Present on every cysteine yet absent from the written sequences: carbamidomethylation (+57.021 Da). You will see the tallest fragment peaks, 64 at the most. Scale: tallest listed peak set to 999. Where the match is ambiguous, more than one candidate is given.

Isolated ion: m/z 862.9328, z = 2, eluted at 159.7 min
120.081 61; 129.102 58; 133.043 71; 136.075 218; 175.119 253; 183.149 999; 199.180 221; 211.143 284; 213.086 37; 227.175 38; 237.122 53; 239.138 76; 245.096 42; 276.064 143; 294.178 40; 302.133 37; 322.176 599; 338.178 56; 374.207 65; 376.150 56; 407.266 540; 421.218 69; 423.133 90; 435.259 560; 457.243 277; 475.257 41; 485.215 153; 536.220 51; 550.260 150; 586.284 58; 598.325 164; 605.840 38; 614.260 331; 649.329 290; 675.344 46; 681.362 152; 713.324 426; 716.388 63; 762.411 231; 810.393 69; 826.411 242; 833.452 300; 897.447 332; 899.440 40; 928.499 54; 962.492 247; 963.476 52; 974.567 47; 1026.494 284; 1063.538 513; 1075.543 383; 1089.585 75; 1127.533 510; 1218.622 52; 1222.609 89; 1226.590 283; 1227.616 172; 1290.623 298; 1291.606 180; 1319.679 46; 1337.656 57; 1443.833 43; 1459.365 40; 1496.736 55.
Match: [-17.0265]-QLPIYTEAIVEM[+15.9949]YR 0.99
PTMs: cyclisation to pyroglutamate on the N-terminus and oxidation on M12
Monoisotopic mass: 1723.8491 Da
Error: +1.1 ppm
Bond coverage: 11 of 13
Protein: Myosin-14 (Myh14, Q6URW6)
Location: 146-159
Residues the ladder does not order: Q1-P3
What each peak is: immonium Y 136.075 | y1 175.119 | int(LP-CO) 183.149 | int(LP) 211.143 | a3 294.178 | int(TEA) 302.133 | b3 322.176 | y2 338.178 | int(PIY) 374.207 | int(VEM[+15.9949]) 376.150 | a4 407.266 | y3-CH4SO 421.218 | b4 435.259 | int(PIYT) 475.257 | y3 485.215 | y4-CH4SO 550.260 | b5 598.325 | y4 614.260 | y5-CH4SO 649.329 | b6-H2O 681.362 | y5 713.324 | y6-CH4SO 762.411 | b7-H2O 810.393 | y6 826.411 | y7-CH4SO 833.452 | y7 897.447 | b8 899.440 | y8-CH4SO 962.492 | y8 1026.494 | y9-CH4SO 1063.538 | y9 1127.533 | y10 1290.623

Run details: The sample was prepared from Mus musculus. Sample conditions: material: whole brain lysate immunoprecipitate; treatment: anti-Gαo IP, GTPγS; dose: 100 µM nucleotide; extract: gel plug in-gel tryptic digest. Digestion was done with trypsin. Instrument and fragmentation method: Q Exactive Plus, HCD.